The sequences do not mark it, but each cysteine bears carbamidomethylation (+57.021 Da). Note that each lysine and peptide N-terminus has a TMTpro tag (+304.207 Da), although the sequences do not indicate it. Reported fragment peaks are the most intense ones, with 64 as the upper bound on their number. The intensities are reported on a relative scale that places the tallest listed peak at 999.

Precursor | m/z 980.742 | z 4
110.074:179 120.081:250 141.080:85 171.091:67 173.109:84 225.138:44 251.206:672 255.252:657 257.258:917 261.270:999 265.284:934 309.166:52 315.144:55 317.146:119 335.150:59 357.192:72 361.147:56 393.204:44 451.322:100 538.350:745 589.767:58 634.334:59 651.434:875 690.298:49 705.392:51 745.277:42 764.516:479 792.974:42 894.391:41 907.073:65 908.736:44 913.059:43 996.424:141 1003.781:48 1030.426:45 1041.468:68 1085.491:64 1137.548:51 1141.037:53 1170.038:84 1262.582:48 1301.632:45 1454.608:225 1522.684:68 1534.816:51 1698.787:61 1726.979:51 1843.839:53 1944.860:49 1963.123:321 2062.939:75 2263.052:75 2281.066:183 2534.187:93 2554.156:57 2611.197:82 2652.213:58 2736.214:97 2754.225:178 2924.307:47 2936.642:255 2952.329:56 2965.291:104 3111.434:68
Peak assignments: {"y1 +K": 451.322, "y2 +S": 538.350, "y3 +I": 651.434, "y4 +L": 764.516, "b3 +EAE": 634.334, "b6 +SCD": 996.424, "b10": 1454.608, "b17": 2281.066, "b17++": 1141.037, "b24": 2754.225, "b15-H2O": 2062.939, "b17-H2O": 2263.052, "b24-H2O": 2736.214, "b26-H2O": 2924.307, "immonium F": 120.081}
Likeliest peptide: EAESCDCLQGFQLTHSLGGGTGSGMGTLLISK
Reliability: 90%
Modified residues: only the fixed ones
Molecular formula: C153[13C]14H273N41[15N]4O56S3
Monoisotopic mass: 3918.9411 Da
Share of listed intensity explained: 33%
Backbone bonds with an ion: 9 of 31
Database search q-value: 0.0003
Precursor neutral mass: 3918.939 Da

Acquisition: Species sampled: Cricetulus griseus. Sample conditions: run type: fraction series; strain: CHO-K1 GS; material: cells; extract: tryptic peptides, high pH reversed-phase fraction; fraction: fraction 3. The sample was digested using trypsin. The instrument in this experiment was timsTOF Pro.